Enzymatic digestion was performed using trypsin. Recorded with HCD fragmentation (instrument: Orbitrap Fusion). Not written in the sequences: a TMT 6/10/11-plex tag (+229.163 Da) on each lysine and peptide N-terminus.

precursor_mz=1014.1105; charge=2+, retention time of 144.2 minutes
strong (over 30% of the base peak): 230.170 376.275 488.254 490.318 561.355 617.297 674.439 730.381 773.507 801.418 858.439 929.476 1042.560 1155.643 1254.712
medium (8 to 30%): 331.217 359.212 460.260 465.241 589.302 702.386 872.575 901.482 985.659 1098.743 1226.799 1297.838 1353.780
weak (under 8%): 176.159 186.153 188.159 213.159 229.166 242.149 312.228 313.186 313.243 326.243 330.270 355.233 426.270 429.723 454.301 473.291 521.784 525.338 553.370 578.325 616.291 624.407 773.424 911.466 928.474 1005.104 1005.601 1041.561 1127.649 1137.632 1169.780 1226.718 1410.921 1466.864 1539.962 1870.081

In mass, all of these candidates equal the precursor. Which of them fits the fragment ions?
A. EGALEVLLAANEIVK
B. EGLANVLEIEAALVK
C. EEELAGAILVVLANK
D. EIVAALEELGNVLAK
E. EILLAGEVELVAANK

Option C. Matching b and y ions: 2 for A, 2 for B, 25 for C, 4 for D and 5 for E.

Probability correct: 99%
Fragment annotation: 213.16 int LV; 230.17 intact tag; 242.15 int LAG; 312.23 int LVV; 313.19 int LAGA; 326.24 int ILV; 331.22 a1; 355.23 int GAIL; 359.21 b1; 376.28 y1; 460.26 a2; 473.29 y2-NH3; 488.25 b2; 490.32 y2; 561.36 y3; 589.30 a3; 617.30 b3; 674.44 y4; 702.39 a4; 730.38 b4; 773.42 a5; 773.51 y5; 801.42 b5; 858.44 b6; 872.58 y6; 901.48 a7; 911.47 b7-H2O; 929.48 b7; 985.66 y7; 1005.10 prec-H2O 2+; 1005.60 prec-NH3 2+; 1042.56 b8; 1098.74 y8; 1127.65 a9; 1137.63 b9-H2O; 1155.64 b9; 1169.78 y9; 1226.72 a10; 1226.80 y10; 1254.71 b10; 1297.84 y11; 1353.78 b11; 1410.92 y12; 1466.86 b12; 1539.96 y13